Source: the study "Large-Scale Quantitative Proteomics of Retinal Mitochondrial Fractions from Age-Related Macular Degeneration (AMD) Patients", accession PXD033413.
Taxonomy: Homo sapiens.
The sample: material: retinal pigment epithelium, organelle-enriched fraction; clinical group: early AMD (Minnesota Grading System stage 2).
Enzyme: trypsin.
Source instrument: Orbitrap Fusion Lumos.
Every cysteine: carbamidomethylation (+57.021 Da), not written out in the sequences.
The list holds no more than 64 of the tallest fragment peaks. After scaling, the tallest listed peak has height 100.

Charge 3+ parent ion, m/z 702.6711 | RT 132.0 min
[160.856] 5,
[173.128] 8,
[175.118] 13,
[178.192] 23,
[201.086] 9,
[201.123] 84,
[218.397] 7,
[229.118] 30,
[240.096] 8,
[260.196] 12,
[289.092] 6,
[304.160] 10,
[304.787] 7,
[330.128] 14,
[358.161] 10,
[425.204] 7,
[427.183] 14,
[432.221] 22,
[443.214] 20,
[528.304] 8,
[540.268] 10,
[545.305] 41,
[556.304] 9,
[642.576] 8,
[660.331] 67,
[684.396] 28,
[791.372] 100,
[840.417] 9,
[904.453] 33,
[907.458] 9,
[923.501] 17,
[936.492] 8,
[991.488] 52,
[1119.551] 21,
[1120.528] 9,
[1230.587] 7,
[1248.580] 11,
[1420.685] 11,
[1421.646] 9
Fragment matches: 791.372 = y6, 201.123 = a2, 660.331 = y5, 991.488 = y8, 545.305 = y4, 904.453 = y7, 229.118 = b2, 432.221 = y3, 1119.551 = y9, 427.183 = b4-H2O, 175.118 = y1, 1420.685 = y12, 1248.580 = y10, 304.160 = y2, 358.161 = b3, 540.268 = b5-H2O, 840.417 = b8-H2O, 201.086 = internal AE, 1230.587 = y10-H2O
First choice: DLESLQTAEQSLMDLQER
Match probability: 0.99
Mods: none | Monoisotopic mass: 2104.9947 Da | Bond coverage: 13 of 17 | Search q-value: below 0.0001 | From protein: Stromal interaction molecule 2 (STIM2, Q9P246) | Species: Homo sapiens | Order not shown by the fragments: D1-L2, S4-Q6, T7-A8